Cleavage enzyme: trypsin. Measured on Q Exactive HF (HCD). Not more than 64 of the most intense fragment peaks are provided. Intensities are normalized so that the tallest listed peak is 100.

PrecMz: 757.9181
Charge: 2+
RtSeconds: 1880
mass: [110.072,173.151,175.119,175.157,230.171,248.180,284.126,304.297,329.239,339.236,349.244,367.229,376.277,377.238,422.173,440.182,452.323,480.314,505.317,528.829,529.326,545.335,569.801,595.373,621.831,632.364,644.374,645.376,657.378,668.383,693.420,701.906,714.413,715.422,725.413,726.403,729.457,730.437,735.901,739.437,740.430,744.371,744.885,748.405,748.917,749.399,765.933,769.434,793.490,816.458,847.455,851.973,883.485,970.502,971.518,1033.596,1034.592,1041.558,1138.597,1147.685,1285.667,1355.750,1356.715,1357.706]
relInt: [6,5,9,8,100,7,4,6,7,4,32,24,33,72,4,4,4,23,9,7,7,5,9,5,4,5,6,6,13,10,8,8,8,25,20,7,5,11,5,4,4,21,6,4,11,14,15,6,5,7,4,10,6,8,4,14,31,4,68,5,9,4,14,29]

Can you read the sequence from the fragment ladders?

The precursor at m/z 757.9181, charge 2+, has a neutral mass of 1513.822 Da.

y ladder (C-terminus first), start = water + proton (19.018):
y1 376.277: +357.259 = K(+229.16)
y2 505.317: +129.040 = E
y3 668.383: +163.066 = Y
y4 769.434: +101.051 = T
y5 883.485: +114.051 = N
y6 970.502: +87.017 = S
y7 1041.558: +71.056 = A
y8 1138.597: +97.039 = P
From the final y ion to the whole peptide (MH+): 376.23 = F with the terminal +229.16

Reading the b ions from the N-terminus, with a proton (1.007) as the start:
b1 377.238: +376.231 = F with the terminal +229.16
b3 545.335: +168.097 = a gap that could be A + P
b4 632.364: +87.029 = S
b6 847.455: +215.091 = a gap that could be N + T, or Q + S
From the final b ion to the full peptide (MH+, water subtracted): 649.36 = an open gap

Record: peptide [TMT6plex]-FPASNTYEK[TMT6plex], matched; mass 1513.818 Da, calculated.

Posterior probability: 99%
Peak annotations:
230.17: cleaved tag
349.24: a1
376.28: y1
377.24: b1
505.32: y2
545.34: b3
569.80: y8++
632.36: b4
668.38: y3
748.92: parent-H2O++
749.40: parent-NH3++
769.43: y4
847.46: b6
883.49: y5
970.50: y6
1041.56: y7
1138.60: y8